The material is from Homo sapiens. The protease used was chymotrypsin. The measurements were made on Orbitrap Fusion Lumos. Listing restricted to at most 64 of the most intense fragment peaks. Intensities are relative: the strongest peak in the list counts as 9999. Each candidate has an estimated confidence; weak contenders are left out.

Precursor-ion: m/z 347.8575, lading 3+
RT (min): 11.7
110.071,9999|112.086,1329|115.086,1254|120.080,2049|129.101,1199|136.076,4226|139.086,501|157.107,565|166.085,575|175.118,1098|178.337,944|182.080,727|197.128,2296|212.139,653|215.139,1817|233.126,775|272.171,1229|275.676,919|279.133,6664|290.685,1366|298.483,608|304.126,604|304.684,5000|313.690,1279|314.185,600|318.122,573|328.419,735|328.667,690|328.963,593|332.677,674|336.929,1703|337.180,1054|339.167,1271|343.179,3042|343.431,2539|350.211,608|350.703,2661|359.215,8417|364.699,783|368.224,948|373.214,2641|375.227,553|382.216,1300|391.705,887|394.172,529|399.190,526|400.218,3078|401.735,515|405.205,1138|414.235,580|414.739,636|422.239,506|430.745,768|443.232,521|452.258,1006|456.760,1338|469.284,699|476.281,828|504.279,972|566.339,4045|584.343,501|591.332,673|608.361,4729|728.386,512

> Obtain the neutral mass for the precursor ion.
Neutral mass: 1040.551 Da; formula: (m/z − 1.00728) × 3.

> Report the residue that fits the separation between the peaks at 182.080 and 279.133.
The gap equals 97.053 and corresponds to proline (P), which has a residue mass of 97.053.

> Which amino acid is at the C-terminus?
It is tyrosine (Y).

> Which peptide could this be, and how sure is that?
EIARRHPY [0.99]

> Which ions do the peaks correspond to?
110.071: immonium H; 112.086: immonium R-NH3; 136.076: immonium Y; 182.080: y1; 215.139: a2; 279.133: y2; 304.684: b5-H2O++; 313.690: b5++; 364.699: y5++; 373.214: b6-H2O++; 382.216: b6++; 391.705: y6-NH3++; 400.218: y6++; 430.745: b7++; 452.258: b4-H2O; 456.760: y7++; 608.361: b5-H2O; 728.386: y5